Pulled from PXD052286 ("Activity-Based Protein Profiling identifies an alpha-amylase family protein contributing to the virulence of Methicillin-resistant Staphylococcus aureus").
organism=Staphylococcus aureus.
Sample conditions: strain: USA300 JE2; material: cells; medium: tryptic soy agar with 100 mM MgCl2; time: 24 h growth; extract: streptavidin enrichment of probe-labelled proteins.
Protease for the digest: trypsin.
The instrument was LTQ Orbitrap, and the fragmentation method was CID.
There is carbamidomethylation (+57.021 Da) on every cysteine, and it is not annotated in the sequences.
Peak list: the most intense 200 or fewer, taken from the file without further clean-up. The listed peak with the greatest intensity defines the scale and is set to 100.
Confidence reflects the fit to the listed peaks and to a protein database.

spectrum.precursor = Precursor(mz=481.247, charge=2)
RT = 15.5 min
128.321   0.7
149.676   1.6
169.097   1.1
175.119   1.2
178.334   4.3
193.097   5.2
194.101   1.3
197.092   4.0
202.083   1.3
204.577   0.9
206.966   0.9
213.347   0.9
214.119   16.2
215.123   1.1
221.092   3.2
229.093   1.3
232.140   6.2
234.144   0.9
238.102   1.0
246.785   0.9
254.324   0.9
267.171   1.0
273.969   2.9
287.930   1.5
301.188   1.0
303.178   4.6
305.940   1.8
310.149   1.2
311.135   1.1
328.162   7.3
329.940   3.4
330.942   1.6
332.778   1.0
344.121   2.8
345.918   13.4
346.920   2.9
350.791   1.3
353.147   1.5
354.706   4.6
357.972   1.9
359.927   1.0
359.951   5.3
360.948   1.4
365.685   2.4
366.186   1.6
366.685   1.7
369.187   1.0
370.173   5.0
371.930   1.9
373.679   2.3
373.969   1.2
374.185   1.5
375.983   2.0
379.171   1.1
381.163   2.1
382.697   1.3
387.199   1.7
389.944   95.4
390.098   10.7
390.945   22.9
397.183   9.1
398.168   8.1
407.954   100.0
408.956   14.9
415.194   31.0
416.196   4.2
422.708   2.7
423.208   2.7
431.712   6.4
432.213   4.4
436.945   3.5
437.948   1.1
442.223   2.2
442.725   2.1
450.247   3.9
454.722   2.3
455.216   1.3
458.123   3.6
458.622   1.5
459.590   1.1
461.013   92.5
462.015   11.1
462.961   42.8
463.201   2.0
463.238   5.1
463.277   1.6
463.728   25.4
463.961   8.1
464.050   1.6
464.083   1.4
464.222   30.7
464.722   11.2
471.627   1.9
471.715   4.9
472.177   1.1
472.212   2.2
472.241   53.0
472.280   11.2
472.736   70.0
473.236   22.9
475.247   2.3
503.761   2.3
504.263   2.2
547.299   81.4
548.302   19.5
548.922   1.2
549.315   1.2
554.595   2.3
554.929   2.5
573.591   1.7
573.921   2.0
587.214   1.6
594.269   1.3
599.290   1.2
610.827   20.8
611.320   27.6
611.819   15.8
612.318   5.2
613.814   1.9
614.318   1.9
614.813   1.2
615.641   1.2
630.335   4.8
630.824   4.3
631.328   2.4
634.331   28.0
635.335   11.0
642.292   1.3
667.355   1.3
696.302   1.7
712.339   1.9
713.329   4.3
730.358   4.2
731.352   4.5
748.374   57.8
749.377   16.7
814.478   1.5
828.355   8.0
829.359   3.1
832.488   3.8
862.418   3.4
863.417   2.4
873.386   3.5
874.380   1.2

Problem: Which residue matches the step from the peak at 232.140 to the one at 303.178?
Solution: gap=71.038; residue=alanine (A); residue mass=71.037

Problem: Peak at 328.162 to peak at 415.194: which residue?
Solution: Delta = 87.032; match: serine (S) (residue mass 87.032).

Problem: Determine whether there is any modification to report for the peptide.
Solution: The answer is no.

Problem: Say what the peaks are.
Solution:
- 175.119: y1
- 197.092: b2-17
- 214.119: b2
- 215.123: b2 isotope
- 232.140: y2
- 303.178: y3
- 310.149: b3-18
- 311.135: b3-17
- 328.162: b3
- 365.685: y7-18^2
- 366.186: y7-18^2 isotope
- 387.199: a4
- 397.183: b4-18
- 398.168: b4-17
- 415.194: b4
- 416.196: b4 isotope
- 422.708: y8-18^2
- 423.208: y8-18^2 isotope
- 431.712: y8^2
- 432.213: y8^2 isotope
- 450.247: y4
- 472.241: parent-18^2
- 472.736: parent-17^2
- 473.236: parent-17^2 isotope
- 547.299: y5
- 548.302: y5 isotope
- 634.331: y6
- 635.335: y6 isotope
- 642.292: b6-17
- 712.339: b7-18
- 713.329: b7-17
- 730.358: b7
- 731.352: y7-17
- 748.374: y7
- 749.377: y7 isotope
- 862.418: y8
- 863.417: y8 isotope

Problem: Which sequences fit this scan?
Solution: VNNSPFAGR (firm)

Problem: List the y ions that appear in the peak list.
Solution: y1, y2, y3, y4, y5, y6, y7 and y8.

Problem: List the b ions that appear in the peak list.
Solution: b2, b3, b4 and b7.

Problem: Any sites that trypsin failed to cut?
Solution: None.